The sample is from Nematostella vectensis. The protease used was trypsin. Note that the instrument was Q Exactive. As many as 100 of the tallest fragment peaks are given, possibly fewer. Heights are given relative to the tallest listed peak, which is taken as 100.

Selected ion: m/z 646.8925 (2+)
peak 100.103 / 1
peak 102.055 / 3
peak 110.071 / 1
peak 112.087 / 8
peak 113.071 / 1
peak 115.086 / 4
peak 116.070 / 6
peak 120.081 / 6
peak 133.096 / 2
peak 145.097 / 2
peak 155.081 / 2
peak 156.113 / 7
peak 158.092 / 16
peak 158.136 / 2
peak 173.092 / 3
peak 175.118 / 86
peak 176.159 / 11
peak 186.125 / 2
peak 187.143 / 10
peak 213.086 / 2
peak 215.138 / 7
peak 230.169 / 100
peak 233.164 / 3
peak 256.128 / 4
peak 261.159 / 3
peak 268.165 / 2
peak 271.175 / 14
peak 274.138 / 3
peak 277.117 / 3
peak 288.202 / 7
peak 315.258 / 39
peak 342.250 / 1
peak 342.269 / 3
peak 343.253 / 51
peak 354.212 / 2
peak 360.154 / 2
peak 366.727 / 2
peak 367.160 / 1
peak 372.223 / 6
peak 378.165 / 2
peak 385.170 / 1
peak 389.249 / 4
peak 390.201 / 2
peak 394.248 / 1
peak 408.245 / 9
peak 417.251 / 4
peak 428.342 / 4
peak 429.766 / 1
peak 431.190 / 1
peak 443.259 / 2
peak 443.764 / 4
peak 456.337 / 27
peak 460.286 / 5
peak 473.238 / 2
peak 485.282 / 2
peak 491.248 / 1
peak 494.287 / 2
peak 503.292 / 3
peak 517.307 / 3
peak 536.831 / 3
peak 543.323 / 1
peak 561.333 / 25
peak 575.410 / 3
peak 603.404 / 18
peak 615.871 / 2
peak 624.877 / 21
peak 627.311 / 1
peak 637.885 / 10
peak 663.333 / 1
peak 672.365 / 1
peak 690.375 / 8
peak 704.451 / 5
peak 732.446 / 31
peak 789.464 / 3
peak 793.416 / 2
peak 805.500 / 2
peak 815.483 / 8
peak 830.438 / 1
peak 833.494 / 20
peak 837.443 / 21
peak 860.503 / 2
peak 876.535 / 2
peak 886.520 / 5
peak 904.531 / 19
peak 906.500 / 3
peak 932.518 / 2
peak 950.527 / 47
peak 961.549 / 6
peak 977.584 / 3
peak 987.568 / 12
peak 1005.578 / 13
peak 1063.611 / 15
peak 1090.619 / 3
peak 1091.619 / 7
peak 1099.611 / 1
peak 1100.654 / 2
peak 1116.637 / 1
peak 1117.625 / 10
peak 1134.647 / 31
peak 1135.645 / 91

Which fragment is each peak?
immonium E 102.055
immonium R-NH3 112.087
immonium F 120.081
internal TA-CO 145.097
internal TA-H2O 155.081
y1-NH3 158.092
internal TA 173.092
y1 175.118
internal TL-CO 187.143
internal TL 215.138
cleaved tag 230.169
internal LF-CO 233.164
internal TAT-H2O 256.128
internal LF 261.159
y2-NH3 271.175
internal TAT 274.138
internal FE 277.117
y2 288.202
a1 315.258
b1 343.253
internal FET-H2O 360.154
y3-NH3 372.223
internal FET 378.165
y3 389.249
internal LFE 390.201
a2 428.342
y4-NH3 443.259
b2 456.337
y4 460.286
internal LFET 491.248
y5-H2O 543.323
y5 561.333
a3 575.410
b3 603.404
parent-H2O++ 637.885
y6-H2O 672.365
y6 690.375
a4 704.451
b4 732.446
a5 805.500
b5-H2O 815.483
b5 833.494
y7 837.443
a6 876.535
b6-H2O 886.520
b6 904.531
y8-H2O 932.518
y8 950.527
a7 977.584
b7-H2O 987.568
b7 1005.578
b8-H2O 1100.654

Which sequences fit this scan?
- [TMT6plex]-ILFETATLR: 99%

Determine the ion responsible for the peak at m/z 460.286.
m/z 460.286 is identified as y4, representing the last 4 residues (ATLR), charge 1+.

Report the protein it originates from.
Histidine kinase/HSP90-like ATPase domain-containing protein (NEMVEDRAFT_v1g181671, A7RT97), residues 733 to 741.

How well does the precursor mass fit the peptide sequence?
m/z (calc) = 646.8924; error = +0.1 ppm.